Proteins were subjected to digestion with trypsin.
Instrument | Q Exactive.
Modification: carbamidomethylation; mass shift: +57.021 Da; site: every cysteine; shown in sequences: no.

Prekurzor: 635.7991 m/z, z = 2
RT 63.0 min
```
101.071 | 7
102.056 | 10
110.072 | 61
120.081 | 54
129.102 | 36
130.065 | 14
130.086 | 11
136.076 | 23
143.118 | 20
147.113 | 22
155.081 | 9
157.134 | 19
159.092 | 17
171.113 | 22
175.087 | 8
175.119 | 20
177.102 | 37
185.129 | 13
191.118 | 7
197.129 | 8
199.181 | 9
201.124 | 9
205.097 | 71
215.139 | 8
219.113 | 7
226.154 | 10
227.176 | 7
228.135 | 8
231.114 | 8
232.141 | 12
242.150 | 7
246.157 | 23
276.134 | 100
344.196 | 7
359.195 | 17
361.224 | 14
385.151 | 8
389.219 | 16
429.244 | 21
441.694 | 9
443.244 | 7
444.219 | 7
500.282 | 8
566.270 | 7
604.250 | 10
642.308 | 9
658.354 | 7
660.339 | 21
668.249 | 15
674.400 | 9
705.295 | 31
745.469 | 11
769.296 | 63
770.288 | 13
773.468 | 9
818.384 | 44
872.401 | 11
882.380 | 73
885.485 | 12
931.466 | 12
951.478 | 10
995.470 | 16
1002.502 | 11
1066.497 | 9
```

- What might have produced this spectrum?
  1. GFAILTCM(+15.99)DAR (secure)

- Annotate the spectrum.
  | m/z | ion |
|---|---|
| 276.134 | b(3) |
| 882.380 | y(7) |
| 205.097 | b(2) |
| 769.296 | y(6) |
| 120.081 | imm. F |
| 818.384 | y(7)-CH4SO |
| 177.102 | a(2) |
| 705.295 | y(6)-CH4SO |
| 246.157 | y(2) |
| 175.119 | y(1) |
| 157.134 | internal AI-CO |
| 389.219 | b(4) |
| 995.470 | y(8) |
| 668.249 | y(5) |
| 361.224 | a(4) |
| 185.129 | internal AI |
| 931.466 | y(8)-CH4SO |
| 1002.502 | y(9)-CH4SO |
| 604.250 | y(5)-CH4SO |
| 441.694 | y(7)++ |
| 199.181 | internal IL-CO |
| 1066.497 | y(9) |
| 215.139 | internal LT |
| 385.151 | y(6)++ |
| 197.129 | internal LT-H2O |
| 191.118 | internal FA-CO |
| 219.113 | internal FA |
| 444.219 | y(4)-CH4SO |
| 227.176 | internal IL |

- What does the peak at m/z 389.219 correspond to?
  m/z 389.219 is assigned as b(4), that is, the first 4 residues (GFAI), charge 1+.